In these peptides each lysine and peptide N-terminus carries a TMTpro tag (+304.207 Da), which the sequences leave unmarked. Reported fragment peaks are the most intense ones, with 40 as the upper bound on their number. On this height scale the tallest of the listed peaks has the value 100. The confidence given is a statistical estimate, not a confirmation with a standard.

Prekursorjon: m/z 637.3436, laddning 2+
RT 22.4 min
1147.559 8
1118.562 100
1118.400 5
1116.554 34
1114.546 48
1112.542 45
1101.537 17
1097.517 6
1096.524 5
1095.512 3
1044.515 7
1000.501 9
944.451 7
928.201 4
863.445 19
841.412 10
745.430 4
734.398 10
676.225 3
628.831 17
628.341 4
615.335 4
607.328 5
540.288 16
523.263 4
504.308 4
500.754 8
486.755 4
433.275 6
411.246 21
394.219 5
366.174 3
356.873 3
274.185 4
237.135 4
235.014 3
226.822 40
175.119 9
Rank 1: QATEEHVR (secure, 99%)
Formula: C47[13C]7H89N15[15N]2O18
Calculated monoisotopic mass: 1272.6747 Da
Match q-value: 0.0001
Matched peaks:
mz,ion
411.246,y3
863.445,b5
628.831,prec-NH3^2
540.288,y4
734.398,b4
841.412,y7
1000.501,b6
175.119,y1
500.754,b6^2
433.275,b1
394.219,y3-NH3
523.263,y4-NH3
274.185,y2
628.341,prec-H2O^2
504.308,b2
366.174,internal EHV

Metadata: The peptides result from digestion with trypsin. Instrument of acquisition: Orbitrap Fusion Lumos.